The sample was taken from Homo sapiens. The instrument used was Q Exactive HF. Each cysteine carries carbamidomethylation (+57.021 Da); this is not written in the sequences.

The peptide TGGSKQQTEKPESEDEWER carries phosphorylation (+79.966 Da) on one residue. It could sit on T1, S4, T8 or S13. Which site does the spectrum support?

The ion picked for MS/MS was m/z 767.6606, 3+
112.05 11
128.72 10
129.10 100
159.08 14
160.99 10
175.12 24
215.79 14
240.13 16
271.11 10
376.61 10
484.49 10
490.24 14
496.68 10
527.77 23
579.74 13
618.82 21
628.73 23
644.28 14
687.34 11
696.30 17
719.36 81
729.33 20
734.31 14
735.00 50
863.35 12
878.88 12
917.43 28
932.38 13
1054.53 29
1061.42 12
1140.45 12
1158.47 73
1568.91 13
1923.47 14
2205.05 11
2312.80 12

The observation of y9^2 at 628.73 and b9 at 917.43 is consistent with S13 and inconsistent with T8. y9^2 at 628.73, b7 at 687.34 and b9 at 917.43 can be explained by S13 but not by S4. A fit to b2 at 159.08, y9^2 at 628.73 and b9 at 917.43 is obtained with S13 and not with T1. S13 bears the modification, and the peptide is TGGSKQQTEKPES[+79.9663]EDEWER.

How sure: 0.99
Peaks accounted for:
ion	m/z
b2	159.08
y1	175.12
y3	490.24
y9-H3PO4^2	579.74
y9^2	628.73
b7	687.34
y5	734.31
prec-H3PO4^3	735.00
b9	917.43
y7-H3PO4	932.38
y8-H3PO4	1061.42
y9-H3PO4	1158.47